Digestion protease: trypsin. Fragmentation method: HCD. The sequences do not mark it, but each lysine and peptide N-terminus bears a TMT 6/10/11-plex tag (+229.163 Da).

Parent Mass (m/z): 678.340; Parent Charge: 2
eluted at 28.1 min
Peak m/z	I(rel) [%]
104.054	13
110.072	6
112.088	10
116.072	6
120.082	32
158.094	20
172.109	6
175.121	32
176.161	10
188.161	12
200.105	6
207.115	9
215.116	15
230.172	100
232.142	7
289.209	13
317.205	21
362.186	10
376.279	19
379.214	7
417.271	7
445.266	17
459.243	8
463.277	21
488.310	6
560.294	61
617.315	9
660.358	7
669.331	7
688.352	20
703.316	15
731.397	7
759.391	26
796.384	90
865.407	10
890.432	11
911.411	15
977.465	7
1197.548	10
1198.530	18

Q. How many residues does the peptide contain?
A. 11 residues in total.

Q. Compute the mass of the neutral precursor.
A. By the relation M = (m/z − 1.00728) × 2, M is 1354.665 Da.

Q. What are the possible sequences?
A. SQN[Deamidated]GAAMSFGR
Certainty: 99%

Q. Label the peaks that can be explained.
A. immonium M at 104.054, immonium R-NH3 at 112.088, immonium F at 120.082, y1-NH3 at 158.094, y1 at 175.121, internal-GAA at 200.105, y2-NH3 at 215.116, whole tag at 230.172, y2 at 232.142, a1 at 289.209, b1 at 317.205, y3-NH3 at 362.186, y3 at 379.214, a2 at 417.271, b2 at 445.266, b3 at 560.294, b4 at 617.315, a5 at 660.358, prec-H2O^2+ at 669.331, b5 at 688.352, a6 at 731.397, b6 at 759.391, y8 at 796.384, b7 at 890.432, y9 at 911.411, b8 at 977.465

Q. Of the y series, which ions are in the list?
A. y1, y2, y3, y8 and y9.

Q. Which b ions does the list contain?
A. b1, b2, b3, b4, b5, b6, b7 and b8.